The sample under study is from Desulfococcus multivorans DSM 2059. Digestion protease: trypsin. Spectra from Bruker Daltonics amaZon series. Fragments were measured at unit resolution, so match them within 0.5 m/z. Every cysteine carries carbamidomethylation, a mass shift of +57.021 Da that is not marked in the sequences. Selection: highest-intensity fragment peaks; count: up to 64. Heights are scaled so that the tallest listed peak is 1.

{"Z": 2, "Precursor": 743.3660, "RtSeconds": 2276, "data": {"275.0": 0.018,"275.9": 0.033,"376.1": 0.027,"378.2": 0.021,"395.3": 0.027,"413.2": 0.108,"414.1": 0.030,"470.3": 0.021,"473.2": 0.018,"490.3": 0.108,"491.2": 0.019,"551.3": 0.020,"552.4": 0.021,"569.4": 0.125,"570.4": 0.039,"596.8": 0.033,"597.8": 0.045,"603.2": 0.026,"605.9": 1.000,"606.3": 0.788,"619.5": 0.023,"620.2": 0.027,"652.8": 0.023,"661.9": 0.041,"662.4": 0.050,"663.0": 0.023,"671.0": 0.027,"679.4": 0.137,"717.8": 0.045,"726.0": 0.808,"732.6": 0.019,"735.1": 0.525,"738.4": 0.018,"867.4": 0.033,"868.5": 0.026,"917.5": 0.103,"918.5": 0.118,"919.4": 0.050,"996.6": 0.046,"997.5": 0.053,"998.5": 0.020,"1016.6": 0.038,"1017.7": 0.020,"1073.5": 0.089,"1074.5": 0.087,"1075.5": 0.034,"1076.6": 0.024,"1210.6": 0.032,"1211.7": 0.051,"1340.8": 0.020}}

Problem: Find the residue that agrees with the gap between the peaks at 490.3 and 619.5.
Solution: gap=129.2; residue=glutamate (E); residue mass=129.0

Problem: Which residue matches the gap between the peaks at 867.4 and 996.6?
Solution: Gap 129.2: glutamate (E), residue mass 129.0.

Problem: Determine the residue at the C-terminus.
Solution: K (lysine).

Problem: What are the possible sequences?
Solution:
#1 FQHGVGQLENTQK, 0.99

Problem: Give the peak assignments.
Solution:
- 376.1: y3
- 490.3: y4
- 619.5: y5
- 917.5: y8
- 1016.6: y9
- 1073.5: y10
- 1210.6: y11
- 605.9: y11++
- 413.2: b3
- 470.3: b4
- 569.4: b5
- 867.4: b8
- 996.6: b9
- 1211.7: b11
- 395.3: b3-H2O
- 551.3: b5-H2O
- 552.4: b5-NH3
- 414.1: b3 isotope
- 491.2: y4 isotope
- 570.4: b5 isotope
- 1017.7: y9 isotope

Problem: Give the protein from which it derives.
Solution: Large ribosomal subunit protein uL29 (rpmC, S7T7Y1), residues 30 to 42.

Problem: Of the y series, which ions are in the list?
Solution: y3, y4, y5, y8, y9, y10 and y11.